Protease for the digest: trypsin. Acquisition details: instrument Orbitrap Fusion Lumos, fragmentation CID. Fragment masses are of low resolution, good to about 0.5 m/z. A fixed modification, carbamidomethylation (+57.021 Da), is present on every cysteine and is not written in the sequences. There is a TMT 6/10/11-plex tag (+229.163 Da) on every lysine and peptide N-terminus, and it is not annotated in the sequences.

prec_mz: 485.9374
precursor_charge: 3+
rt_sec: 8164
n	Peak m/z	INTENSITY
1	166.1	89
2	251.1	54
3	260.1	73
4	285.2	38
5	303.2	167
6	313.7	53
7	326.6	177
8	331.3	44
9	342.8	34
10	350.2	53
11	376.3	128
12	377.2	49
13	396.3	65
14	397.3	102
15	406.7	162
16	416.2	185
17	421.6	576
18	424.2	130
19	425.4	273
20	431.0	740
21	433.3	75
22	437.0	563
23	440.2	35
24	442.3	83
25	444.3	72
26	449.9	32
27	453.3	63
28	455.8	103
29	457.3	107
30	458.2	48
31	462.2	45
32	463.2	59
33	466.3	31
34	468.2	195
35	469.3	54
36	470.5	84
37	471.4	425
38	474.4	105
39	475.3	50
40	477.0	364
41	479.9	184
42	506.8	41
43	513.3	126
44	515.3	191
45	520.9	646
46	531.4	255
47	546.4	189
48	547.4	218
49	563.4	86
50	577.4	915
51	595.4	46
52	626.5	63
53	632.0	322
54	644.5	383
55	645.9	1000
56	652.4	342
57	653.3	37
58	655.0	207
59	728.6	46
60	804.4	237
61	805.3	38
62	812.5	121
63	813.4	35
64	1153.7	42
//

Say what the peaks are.
166.1 y1
303.2 y2
416.2 y3
515.3 y4
652.4 y5
326.6 y5^2
812.5 y6
406.7 y6^2
463.2 y7^2
506.8 y8^2
563.4 y9^2
376.3 y9^3
331.3 b1
444.3 b2
531.4 b3
644.5 b4
804.4 b5
471.4 b6^2
520.9 b7^2
1153.7 b8
577.4 b8^2
645.9 b9^2
431.0 b9^3
285.2 y2-H2O
513.3 b3-H2O
626.5 b4-H2O
479.9 p-H2O^3
653.3 y5 M+1
805.3 b5 M+1
813.4 y6 M+1

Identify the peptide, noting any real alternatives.
1. TLSLCHVIHF [0.99]

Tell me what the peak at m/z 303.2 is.
The peak at m/z 303.2 is y2: the last 2 residues (HF), charge 1+.